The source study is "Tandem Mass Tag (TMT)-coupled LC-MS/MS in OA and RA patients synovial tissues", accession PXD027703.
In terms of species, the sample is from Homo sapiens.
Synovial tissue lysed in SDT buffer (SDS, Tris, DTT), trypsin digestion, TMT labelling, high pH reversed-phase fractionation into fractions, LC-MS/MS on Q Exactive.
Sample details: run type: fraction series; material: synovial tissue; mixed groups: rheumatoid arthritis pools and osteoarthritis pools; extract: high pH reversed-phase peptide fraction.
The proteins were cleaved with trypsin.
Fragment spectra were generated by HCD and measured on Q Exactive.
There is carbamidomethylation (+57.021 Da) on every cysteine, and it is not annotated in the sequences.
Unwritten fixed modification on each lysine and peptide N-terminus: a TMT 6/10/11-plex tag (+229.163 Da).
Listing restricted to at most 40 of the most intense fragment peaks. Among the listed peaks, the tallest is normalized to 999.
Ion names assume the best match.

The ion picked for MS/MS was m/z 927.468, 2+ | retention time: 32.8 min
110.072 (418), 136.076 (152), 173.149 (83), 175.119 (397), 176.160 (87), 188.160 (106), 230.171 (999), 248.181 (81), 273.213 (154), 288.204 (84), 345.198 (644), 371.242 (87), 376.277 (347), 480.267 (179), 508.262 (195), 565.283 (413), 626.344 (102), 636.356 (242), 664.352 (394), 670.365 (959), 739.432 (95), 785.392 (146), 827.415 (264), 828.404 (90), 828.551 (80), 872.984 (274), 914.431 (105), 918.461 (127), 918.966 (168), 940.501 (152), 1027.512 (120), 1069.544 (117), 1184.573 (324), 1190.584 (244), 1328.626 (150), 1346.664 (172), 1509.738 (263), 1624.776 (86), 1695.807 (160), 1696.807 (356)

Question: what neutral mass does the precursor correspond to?
Taking the proton mass 1.00728 off the m/z and then multiplying by 2 gives 1852.921 Da.

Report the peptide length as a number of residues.
14 amino acid residues.

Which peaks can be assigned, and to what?
- 175.119: y1 +R
- 288.204: y2 +L
- 670.365: y6
- 785.392: y7 +D
- 914.431: y8 +E
- 1027.512: y9 +L
- 1190.584: y10 +Y
- 1346.664: y12 +GV
- 1509.738: y13 +Y
- 345.198: b1 +D
- 508.262: b2 +Y
- 565.283: b3 +G
- 664.352: b4 +V
- 827.415: b5 +Y
- 940.501: b6 +L
- 1069.544: b7 +E
- 1184.573: b8 +D
- 1328.626: b10 +SG
- 371.242: y3-18
- 480.267: a2
- 636.356: a4
- 918.461: p-18^2
- 110.072: immonium H
- 136.076: immonium Y
- 230.171: whole tag
- 918.966: p-18^2+i

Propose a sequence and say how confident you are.
DYGVYLEDSGHTLR
How sure: firm
Could also be: none in contention

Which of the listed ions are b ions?
b1, b2, b3, b4, b5, b6, b7, b8 and b10.